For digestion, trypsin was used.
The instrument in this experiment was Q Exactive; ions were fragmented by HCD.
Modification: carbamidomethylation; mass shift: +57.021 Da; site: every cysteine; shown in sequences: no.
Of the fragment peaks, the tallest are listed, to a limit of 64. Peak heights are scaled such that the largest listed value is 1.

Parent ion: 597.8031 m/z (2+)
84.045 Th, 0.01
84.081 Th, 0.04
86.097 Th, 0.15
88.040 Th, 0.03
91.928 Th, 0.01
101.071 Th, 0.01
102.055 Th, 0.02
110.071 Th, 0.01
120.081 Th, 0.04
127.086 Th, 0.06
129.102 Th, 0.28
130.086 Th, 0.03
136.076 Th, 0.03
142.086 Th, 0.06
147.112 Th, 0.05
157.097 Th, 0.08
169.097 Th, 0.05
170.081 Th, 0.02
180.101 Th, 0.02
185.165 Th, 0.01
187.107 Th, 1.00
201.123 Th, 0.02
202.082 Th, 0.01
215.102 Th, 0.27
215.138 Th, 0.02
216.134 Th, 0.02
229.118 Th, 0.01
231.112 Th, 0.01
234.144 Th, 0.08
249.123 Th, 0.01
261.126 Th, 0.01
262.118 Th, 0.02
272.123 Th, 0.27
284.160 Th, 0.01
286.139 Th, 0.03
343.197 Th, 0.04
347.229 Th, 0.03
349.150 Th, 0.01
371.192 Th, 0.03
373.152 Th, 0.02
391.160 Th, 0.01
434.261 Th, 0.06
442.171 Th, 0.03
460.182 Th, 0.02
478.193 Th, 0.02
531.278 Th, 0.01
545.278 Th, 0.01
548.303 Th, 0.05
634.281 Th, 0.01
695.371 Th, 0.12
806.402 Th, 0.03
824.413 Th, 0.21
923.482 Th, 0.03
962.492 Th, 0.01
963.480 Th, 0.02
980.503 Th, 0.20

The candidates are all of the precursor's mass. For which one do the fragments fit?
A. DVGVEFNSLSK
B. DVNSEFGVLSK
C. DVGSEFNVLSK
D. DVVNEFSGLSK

Answer: A
A count of matched b and y ions gives 12 for A, 5 for B, 7 for C and 5 for D.

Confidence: confident
Ion assignments: 84.045 imm. E-H2O, 84.081 imm. K-NH3, 86.097 imm. L/I, 88.040 a1, 102.055 imm. E, 120.081 imm. F, 129.102 y1-H2O, 130.086 y1-NH3, 147.112 y1, 157.097 internal-VG, 187.107 a2, 201.123 internal-SL, 202.082 internal-NS, 215.102 b2, 216.134 y2-H2O, 229.118 internal-VE, 234.144 y2, 262.118 internal-FN, 272.123 b3, 286.139 internal-GVE, 343.197 a4, 347.229 y3, 349.150 internal-FNS, 371.192 b4, 373.152 internal-EFN-H2O, 391.160 internal-EFN, 434.261 y4, 478.193 internal-EFNS, 531.278 y5-NH3, 548.303 y5, 695.371 y6, 806.402 y7-H2O, 824.413 y7, 923.482 y8, 962.492 y9-H2O, 963.480 y9-NH3, 980.503 y9